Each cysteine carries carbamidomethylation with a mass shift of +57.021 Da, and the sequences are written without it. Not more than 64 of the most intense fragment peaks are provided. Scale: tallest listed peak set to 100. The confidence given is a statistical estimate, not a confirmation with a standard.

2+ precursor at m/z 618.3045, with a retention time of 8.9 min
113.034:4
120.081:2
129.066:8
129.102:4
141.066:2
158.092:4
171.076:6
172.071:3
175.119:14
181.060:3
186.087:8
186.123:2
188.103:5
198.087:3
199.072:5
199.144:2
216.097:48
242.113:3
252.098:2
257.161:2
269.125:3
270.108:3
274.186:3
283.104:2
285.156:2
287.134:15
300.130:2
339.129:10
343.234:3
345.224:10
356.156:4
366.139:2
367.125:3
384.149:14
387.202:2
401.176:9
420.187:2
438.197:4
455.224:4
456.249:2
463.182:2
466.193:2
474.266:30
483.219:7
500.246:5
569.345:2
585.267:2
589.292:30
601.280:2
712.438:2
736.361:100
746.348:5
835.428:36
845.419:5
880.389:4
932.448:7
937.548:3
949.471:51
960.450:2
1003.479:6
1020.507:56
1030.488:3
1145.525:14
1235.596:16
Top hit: TNANVFDEAVR, probability 0.99
PTMs: none
Formula: C52H82N16O19
Precursor error: +0.2 ppm
Share of listed intensity explained: 80%
Bond coverage: 9 of 10
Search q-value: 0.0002
Order not shown by the fragments: T1-N2
Peak labels:
* 120.081 = immonium F
* 158.092 = y1-NH3
* 175.119 = y1
* 186.087 = int. NA
* 188.103 = a2
* 198.087 = b2-H2O
* 199.072 = b2-NH3
* 216.097 = b2
* 257.161 = y2-NH3
* 269.125 = b3-H2O
* 270.108 = b3-NH3
* 274.186 = y2
* 285.156 = int. ANV
* 287.134 = b3
* 300.130 = int. NAN
* 345.224 = y3
* 384.149 = b4-NH3
* 401.176 = b4
* 463.182 = int. FDEA
* 474.266 = y4
* 483.219 = b5-NH3
* 500.246 = b5
* 589.292 = y5
* 736.361 = y6
* 835.428 = y7
* 932.448 = y8-NH3
* 949.471 = y8
* 1003.479 = y9-NH3
* 1020.507 = y9
* 1235.596 = p

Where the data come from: The study provides deep-scale proteomes of cell lines used in SARS-CoV-2 research (Calu-3, Caco-2, ACE2-transfected A549 and Vero E6) and follows proteome changes in Vero E6 cells on viral infection. It also builds spectral libraries for DIA and PRM assays of SARS-CoV-2 proteins. The protein sample was treated with trypsin for digestion. Acquisition instrument: Orbitrap Fusion Lumos.